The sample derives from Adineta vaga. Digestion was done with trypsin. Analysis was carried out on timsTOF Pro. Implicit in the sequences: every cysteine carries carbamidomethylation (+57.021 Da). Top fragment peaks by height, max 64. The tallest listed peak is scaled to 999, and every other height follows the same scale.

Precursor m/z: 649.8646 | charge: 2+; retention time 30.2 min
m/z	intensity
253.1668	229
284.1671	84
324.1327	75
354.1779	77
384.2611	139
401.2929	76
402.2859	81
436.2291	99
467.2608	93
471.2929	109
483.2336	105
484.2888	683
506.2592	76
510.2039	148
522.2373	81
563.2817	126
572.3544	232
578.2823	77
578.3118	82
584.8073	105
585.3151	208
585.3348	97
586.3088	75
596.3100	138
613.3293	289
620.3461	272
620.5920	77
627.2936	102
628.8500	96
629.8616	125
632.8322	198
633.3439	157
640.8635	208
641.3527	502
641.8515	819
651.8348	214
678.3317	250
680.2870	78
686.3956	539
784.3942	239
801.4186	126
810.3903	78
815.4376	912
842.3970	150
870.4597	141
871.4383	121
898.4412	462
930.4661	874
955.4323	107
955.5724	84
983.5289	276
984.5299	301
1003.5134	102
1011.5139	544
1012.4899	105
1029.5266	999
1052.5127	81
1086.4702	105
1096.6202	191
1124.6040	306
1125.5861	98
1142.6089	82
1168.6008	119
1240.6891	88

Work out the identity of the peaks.
y3: 401.29
y5: 572.35
y6: 686.40
y7: 815.44
y8: 930.47
y9: 1029.53
b4: 484.29
b5: 613.33
b7: 784.39
b8: 898.44
b9: 1011.51
b9(2+): 506.26
b10: 1124.60
y3-17: 384.26
y10-17: 1168.60
y10-17(2+): 584.81
b2-17: 253.17
b4-17: 467.26
b5-17: 596.31
a5: 585.33
a9: 983.53
precursor-18(2+): 640.86
precursor-17(2+): 641.35
a9 isotope: 984.53

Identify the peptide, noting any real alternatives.
* IRVDENGNIIR | 99%

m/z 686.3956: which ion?
The ion y6 accounts for m/z 686.3956: the last 6 residues (NGNIIR), charge 1+.

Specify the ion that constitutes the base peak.
The peak at m/z 1029.5266 comes from y9, that is, the last 9 residues (VDENGNIIR), charge 1+.

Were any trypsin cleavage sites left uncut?
Yes; the enzyme missed 1, after R2.